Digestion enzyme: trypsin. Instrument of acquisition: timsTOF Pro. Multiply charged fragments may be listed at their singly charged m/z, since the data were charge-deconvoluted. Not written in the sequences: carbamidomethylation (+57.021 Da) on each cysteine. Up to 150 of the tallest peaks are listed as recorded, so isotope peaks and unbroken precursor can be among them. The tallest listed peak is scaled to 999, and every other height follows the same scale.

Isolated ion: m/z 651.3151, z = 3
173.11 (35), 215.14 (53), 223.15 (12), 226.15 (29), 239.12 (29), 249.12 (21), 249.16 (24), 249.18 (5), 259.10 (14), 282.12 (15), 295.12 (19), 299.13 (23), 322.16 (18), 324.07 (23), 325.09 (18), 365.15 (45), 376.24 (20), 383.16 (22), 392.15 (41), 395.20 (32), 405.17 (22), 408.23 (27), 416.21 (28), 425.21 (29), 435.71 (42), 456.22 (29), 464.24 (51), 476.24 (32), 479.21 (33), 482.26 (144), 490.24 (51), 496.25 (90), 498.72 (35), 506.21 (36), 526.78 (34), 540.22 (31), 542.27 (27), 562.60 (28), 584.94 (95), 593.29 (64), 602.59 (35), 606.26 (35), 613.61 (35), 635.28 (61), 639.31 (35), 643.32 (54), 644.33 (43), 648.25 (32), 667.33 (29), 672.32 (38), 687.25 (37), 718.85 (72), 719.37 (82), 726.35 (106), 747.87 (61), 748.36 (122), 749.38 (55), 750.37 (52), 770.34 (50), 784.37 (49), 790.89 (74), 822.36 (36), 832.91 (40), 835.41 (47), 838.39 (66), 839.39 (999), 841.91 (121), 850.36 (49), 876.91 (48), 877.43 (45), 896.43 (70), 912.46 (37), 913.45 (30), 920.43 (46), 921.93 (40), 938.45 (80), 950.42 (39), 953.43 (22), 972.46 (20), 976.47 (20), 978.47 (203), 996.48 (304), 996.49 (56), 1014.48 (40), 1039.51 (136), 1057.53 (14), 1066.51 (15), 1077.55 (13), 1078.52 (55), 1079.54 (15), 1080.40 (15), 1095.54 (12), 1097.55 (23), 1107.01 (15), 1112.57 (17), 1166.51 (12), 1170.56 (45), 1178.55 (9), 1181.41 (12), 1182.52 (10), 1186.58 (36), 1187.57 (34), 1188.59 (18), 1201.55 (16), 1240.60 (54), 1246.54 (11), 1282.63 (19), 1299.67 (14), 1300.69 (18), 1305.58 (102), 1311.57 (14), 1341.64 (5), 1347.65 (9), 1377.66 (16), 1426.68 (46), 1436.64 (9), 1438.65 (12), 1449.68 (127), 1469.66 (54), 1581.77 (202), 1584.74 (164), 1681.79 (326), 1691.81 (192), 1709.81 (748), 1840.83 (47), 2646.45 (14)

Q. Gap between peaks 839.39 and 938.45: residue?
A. The match is valine (V): gap 99.06, residue mass 99.07.

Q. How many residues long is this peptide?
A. It contains 17 residues.

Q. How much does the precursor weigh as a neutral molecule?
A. 1950.923 Da, where the mass equals 3 times (m/z − 1.00728).

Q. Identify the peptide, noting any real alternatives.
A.
* EIESGHIFTVNDQFTSK: 0.99

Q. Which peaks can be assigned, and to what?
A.
  482.26 y4
  839.39 y7
  938.45 y8
  1039.51 y9
  1186.58 y10
  1299.67 y11
  718.85 y12^2
  790.89 y14^2
  1709.81 y15
  913.45 b8
  1014.48 b9
  464.24 y4-18
  593.29 y5-17
  822.36 y7-17
  1282.63 y11-17
  1691.81 y15-18
  635.28 b6-18
  748.36 b7-18
  996.48 b9-18
  1095.54 b10-18
  215.14 a2
  976.47 prec^2
  282.12 internal-SGH